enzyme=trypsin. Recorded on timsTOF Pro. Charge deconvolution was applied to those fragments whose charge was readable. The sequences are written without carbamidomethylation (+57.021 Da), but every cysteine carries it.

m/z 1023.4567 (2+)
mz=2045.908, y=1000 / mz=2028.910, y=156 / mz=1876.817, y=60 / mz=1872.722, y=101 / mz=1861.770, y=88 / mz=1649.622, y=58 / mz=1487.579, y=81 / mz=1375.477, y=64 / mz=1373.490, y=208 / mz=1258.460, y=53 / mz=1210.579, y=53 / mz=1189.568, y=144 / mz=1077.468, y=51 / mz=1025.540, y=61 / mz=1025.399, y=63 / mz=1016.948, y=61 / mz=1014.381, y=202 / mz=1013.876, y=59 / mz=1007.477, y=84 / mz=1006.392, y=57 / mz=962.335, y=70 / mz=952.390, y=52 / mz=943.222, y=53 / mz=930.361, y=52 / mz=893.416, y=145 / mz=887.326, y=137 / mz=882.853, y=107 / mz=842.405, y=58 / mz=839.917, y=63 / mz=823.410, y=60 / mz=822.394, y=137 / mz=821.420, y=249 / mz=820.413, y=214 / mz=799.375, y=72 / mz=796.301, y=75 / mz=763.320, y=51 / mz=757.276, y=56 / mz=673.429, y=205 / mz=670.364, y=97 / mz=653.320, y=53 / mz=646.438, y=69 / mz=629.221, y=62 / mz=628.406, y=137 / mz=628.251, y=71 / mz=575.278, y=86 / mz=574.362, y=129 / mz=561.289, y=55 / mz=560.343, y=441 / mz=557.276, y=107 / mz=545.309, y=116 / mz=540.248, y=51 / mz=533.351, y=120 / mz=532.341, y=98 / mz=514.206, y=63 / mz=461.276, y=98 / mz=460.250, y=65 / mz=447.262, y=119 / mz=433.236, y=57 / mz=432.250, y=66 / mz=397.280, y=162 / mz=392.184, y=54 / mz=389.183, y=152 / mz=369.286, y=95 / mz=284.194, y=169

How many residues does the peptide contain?
The peptide is 17 residues long.

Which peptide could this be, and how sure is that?
1. VALLYLDNEEEENDGHW, very high, 99%

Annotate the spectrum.
b3 284.194
a4 369.286
internal YLD 392.184
b4 397.280
internal ALLY 461.276
y4 514.206
b5 560.343
y5 628.251
b6 673.429
y6 757.276
y10 1258.460
y11 1373.490
y13 1649.622
p 2045.908

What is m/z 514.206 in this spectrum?
m/z 514.206 is due to y4, that is, the last 4 residues (DGHW), charge 1+.